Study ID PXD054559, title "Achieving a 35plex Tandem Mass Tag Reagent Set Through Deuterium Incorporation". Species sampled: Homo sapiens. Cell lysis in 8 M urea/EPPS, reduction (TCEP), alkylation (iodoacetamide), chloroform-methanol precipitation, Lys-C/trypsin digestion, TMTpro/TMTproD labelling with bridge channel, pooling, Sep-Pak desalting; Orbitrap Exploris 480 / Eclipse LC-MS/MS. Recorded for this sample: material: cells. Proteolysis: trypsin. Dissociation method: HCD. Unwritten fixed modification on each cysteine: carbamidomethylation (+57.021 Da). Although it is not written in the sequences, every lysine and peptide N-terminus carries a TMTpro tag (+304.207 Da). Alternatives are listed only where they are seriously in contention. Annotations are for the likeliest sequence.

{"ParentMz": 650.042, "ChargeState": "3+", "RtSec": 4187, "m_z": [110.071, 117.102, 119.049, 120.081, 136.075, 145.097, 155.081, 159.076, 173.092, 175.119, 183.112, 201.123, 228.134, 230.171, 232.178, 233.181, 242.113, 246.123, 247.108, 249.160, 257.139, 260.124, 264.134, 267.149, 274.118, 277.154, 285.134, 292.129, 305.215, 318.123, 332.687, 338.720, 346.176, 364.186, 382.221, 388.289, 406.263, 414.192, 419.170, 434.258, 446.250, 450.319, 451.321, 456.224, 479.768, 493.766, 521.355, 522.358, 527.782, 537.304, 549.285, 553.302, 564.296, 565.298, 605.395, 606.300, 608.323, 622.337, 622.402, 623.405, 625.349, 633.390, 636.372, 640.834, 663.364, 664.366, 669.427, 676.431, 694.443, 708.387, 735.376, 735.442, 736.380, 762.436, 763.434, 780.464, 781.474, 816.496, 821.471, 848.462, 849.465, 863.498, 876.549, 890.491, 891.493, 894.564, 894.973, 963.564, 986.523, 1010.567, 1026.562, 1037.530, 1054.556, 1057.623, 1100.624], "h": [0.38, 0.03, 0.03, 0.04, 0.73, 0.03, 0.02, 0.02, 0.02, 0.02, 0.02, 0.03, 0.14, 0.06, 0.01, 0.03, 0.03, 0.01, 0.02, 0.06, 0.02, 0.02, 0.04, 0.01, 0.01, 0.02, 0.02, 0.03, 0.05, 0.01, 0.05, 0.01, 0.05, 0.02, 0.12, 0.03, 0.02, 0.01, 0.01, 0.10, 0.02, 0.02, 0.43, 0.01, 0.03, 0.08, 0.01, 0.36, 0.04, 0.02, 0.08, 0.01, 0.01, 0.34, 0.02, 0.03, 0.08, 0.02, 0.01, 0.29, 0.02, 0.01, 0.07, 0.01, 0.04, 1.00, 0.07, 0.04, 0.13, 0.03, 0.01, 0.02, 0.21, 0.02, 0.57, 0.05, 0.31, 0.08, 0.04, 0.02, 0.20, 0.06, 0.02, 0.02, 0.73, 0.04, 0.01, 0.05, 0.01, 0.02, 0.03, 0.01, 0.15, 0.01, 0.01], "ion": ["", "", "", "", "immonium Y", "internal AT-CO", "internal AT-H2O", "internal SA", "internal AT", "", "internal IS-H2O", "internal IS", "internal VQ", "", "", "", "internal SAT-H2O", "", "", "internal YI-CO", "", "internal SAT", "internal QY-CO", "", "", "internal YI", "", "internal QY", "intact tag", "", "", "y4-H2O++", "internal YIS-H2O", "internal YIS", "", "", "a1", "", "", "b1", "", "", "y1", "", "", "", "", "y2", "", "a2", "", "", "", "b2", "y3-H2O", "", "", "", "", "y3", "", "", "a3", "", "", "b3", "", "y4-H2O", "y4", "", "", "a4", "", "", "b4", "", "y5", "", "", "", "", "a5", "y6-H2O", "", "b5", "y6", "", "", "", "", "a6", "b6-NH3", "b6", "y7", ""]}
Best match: EMVVQYISATAK - 99%
Modified residues: only the fixed ones; Monoisotopic mass: 1947.0996 Da; Backbone bonds with an ion: 11 of 11; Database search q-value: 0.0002; Protein: Protein diaphanous homolog 2 (DIAPH2, O60879); Neutral mass: 1947.104 Da
Another precursor seems to contribute: TSDQIHFFFAK, charge 3, m/z 650.37; its peaks: 608.32: b3; 669.43: y3; 736.38: b4; 816.50: y4; 849.47: b5; 963.56: y5; 986.52: b6; 1100.62: y6